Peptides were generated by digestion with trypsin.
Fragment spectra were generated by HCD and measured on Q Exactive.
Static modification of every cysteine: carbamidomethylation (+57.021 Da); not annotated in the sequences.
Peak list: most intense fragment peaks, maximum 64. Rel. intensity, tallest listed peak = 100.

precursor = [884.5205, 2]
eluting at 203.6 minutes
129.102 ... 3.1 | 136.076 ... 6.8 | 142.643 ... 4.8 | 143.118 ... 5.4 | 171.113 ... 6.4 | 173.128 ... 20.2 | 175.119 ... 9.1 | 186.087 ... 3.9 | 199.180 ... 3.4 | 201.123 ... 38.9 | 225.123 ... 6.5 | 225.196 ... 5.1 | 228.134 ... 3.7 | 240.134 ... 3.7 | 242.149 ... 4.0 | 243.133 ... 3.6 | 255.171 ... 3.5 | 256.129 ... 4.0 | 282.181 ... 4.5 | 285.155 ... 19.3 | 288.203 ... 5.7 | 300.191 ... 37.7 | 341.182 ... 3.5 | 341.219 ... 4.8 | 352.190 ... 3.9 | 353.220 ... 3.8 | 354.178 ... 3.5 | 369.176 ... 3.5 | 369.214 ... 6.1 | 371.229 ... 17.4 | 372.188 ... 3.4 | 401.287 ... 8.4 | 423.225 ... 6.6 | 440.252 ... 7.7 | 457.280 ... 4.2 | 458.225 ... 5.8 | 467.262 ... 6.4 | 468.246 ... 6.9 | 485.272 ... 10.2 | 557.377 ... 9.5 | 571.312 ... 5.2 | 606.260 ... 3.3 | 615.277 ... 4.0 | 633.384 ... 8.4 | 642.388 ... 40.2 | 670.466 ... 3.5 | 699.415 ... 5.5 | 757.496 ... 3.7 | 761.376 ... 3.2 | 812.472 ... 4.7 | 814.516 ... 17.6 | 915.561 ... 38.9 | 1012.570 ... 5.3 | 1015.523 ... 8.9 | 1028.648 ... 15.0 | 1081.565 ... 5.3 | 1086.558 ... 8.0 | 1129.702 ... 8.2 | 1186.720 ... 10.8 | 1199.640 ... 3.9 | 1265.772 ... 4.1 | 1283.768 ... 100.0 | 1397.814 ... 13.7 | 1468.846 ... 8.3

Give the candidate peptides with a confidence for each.
SIVANPGTITGSIGVILR
Probability correct: 0.99

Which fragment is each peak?
1283.768	y13
642.388	y13^2
201.123	b2
915.561	y9
300.191	b3
173.128	a2
285.155	internal VAN
814.516	y8
371.229	b4
1028.648	y10
1397.814	y14
1186.720	y12
485.272	b5
557.377	y5
175.119	y1
633.384	y13-H2O^2
401.287	y3
1468.846	y15
1129.702	y11
468.246	b5-NH3
171.113	internal VA
467.262	b5-H2O
369.214	internal PGTI
288.203	y2
699.415	y14^2
143.118	internal VA-CO
282.181	b3-H2O
457.280	a5
256.129	internal PGT
186.087	internal AN
353.220	b4-H2O
757.496	y7
670.466	y6

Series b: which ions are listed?
b2, b3, b4 and b5.